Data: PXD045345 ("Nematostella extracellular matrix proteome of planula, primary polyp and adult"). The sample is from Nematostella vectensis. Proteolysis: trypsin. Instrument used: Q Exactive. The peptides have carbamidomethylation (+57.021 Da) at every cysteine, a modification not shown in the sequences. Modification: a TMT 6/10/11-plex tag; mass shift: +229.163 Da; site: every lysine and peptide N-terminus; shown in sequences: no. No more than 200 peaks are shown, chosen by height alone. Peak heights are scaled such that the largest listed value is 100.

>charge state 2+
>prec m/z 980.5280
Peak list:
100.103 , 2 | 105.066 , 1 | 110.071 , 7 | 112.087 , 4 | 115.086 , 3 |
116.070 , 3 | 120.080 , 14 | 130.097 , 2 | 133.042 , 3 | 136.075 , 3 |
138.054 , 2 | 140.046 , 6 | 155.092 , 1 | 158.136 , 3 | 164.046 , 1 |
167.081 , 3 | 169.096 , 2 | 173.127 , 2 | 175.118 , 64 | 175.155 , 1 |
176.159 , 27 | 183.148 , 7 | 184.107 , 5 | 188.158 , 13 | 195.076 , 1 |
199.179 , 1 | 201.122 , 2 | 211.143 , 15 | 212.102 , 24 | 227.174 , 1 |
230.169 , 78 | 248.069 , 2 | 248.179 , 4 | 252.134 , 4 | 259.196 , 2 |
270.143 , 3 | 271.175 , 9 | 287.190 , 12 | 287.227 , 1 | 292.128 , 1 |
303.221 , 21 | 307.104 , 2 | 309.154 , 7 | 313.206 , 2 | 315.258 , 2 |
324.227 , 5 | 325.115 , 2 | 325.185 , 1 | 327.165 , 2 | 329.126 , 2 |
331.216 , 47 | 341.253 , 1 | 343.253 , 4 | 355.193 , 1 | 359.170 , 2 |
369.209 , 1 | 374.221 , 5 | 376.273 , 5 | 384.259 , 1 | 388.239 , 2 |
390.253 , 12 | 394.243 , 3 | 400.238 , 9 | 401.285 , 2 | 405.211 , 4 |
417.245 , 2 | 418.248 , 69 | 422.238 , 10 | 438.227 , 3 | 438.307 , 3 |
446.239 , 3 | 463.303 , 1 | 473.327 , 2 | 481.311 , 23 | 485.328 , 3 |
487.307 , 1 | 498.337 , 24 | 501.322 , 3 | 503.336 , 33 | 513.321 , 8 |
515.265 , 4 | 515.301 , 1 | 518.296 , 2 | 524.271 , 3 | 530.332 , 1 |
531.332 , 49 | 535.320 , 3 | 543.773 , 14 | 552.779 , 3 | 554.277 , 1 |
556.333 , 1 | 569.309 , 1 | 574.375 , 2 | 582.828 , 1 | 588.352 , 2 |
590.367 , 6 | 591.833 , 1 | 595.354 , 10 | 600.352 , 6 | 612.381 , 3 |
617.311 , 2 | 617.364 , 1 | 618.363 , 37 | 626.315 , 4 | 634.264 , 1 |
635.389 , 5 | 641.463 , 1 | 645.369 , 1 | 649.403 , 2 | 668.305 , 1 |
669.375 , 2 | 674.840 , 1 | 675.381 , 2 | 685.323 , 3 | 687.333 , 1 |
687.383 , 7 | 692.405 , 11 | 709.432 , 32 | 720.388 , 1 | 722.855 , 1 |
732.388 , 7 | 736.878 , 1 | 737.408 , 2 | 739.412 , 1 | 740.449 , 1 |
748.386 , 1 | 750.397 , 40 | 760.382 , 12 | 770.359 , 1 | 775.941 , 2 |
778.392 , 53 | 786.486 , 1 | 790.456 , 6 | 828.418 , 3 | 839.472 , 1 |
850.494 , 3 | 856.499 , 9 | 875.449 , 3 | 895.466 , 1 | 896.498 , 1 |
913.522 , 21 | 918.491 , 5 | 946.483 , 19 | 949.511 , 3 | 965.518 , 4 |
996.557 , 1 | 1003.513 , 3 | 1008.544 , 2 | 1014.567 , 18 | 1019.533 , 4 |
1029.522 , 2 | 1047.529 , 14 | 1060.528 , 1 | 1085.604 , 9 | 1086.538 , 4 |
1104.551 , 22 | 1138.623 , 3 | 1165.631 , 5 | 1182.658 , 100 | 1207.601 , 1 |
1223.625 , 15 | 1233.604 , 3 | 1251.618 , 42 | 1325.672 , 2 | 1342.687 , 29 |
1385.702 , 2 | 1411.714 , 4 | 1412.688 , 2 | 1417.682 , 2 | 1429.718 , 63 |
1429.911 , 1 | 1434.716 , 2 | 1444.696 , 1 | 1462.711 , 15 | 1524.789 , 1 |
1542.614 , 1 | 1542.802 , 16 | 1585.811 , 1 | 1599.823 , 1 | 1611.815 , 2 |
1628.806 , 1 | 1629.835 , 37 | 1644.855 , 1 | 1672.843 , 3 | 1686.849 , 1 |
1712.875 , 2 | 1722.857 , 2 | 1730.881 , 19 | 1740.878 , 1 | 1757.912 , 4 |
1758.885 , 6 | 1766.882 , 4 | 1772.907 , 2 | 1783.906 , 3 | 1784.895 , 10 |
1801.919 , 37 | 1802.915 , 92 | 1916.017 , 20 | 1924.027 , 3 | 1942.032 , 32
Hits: {"TSISCPATGFPNPLIR": "99%"}
Modifications: only the fixed ones | Chemical formula: C84[13C]4H143N22[15N]O25S | Precursor mass error: -1.8 ppm | Taxon: Nematostella vectensis | Neutral mass: 1959.041 Da
Ion assignments:
y11+ 1182.658
intact tag 230.169
b2+ 418.248
y1+ 175.118
y13+ 1429.718
b5+ 778.392
b3+ 531.332
b1+ 331.216
b10+ 1251.618
a5+ 750.397
b4+ 618.363
y15+ 1629.835
a3+ 503.336
y6+ 709.432
y12+ 1342.687
internal PN 212.102
y4+ 498.337
y4-NH3+ 481.311
b9+ 1104.551
y8+ 913.522
a1+ 303.221
b7+ 946.483
y9+ 1014.567
y14+ 1542.802
b12+ 1462.711
a10+ 1223.625
internal PL 211.143
immonium F 120.080
b8+ 1047.529
b5-H2O+ 760.382
a2+ 390.253
y6-NH3+ 692.405
y5-NH3+ 595.354
internal PNPL 422.238
b2-H2O+ 400.238
y2-NH3+ 271.175
y7+ 856.499
y10+ 1085.604
b3-H2O+ 513.321
internal PL-CO 183.148
internal PNP 309.154
b4-H2O+ 600.352
a4+ 590.367
internal PN-CO 184.107
internal PLI 324.227
a7+ 918.491
y11-NH3+ 1165.631
a8+ 1019.533
y13-H2O+ 1411.714
b9-H2O+ 1086.538
immonium R-NH3 112.087
internal PAT-H2O 252.134
b10-H2O+ 1233.604
internal PAT 270.143
internal PNPLI 535.320
b14+ 1672.843
immonium C(cam) 133.042
y5+ 612.381
b6+ 875.449
y15-H2O+ 1611.815
a12+ 1434.716
internal CPA 329.126
internal SI 201.122
internal PATG 327.165
y3+ 401.285
internal PA 169.096
y12-NH3+ 1325.672
internal SI-CO 173.127
internal FPN 359.170
y13-NH3+ 1412.688
b8-H2O+ 1029.522
internal SC 248.069
internal LI 227.174
b12-H2O+ 1444.696
y3-NH3+ 384.259
y8-NH3+ 896.498
y7-NH3+ 839.472
y11++ 591.833
a14+ 1644.855
internal NPL 325.185
y9-H2O+ 996.557
y14-H2O+ 1524.789
y11-H2O++ 582.828
internal LI-CO 199.179